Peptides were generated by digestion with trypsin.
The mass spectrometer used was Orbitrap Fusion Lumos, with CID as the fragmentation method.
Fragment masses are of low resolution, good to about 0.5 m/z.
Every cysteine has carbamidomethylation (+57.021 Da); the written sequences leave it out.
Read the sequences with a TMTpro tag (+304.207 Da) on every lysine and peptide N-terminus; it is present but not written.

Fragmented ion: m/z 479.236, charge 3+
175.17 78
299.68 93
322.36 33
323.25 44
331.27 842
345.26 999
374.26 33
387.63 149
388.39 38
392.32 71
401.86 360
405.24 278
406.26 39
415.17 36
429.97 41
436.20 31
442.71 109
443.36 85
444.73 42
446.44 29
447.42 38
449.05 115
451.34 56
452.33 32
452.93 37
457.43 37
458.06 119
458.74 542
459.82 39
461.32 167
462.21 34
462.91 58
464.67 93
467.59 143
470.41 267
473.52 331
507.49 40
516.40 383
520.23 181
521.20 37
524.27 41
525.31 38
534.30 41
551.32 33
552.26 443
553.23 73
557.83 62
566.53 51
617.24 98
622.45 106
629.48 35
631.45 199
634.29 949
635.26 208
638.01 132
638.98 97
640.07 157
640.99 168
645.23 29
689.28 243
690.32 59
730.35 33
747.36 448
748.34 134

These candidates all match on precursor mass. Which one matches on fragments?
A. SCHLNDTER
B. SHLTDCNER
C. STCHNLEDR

A, i.e. SCHLNDTER.

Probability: 0.99
Peak identities:
y1: 175.17
b3++: 345.26
y6++: 374.26
b1: 392.32
b4++: 401.86
y3: 405.24
y3 13C: 406.26
y7++: 442.71
b5++: 458.74
precursor-H2O+++: 473.52
b6++: 516.40
y4: 520.23
y4 13C: 521.20
a2: 524.27
b2-H2O: 534.30
b2: 552.26
b2 13C: 553.23
y5-NH3: 617.24
b8-H2O++: 622.45
b8++: 631.45
y5: 634.29
y5 13C: 635.26
b3: 689.28
b3 13C: 690.32
y6: 747.36
y6 13C: 748.34